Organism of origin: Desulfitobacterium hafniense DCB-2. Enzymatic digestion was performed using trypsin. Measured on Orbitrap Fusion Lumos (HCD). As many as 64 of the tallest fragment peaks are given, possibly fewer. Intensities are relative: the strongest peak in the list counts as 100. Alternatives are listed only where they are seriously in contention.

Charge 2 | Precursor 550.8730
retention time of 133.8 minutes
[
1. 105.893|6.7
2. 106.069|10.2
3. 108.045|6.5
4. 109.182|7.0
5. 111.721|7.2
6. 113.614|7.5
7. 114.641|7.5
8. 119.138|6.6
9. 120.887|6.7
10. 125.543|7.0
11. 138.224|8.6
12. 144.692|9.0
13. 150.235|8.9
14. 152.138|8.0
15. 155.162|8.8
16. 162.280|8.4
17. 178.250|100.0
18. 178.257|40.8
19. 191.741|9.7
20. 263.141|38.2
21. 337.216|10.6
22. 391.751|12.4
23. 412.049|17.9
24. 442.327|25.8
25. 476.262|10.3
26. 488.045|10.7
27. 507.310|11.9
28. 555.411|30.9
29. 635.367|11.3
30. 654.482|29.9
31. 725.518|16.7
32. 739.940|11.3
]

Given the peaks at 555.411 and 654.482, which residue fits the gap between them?
The gap comes to 99.071. The residue that fits is valine (V), residue mass 99.068.

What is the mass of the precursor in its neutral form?
Taking the proton mass 1.00728 off the m/z and then multiplying by 2 gives 1099.731 Da.

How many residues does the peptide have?
8 residues long.

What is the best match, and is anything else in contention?
[+229.1629]-VLLVAIPF
Probability: 98%

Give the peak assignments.
y_2 263.141, b_2 442.327, b_3 555.411, b_4 654.482, b_5 725.518

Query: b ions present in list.
b2, b3, b4 and b5.

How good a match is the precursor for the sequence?
Calc. m/z 550.8677, error +9.7 ppm.

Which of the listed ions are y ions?
y2.

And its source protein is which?
Tfp pilus assembly protein ATPase PilM-like protein (Dhaf_3549, B8FQA6), residues 149 to 156.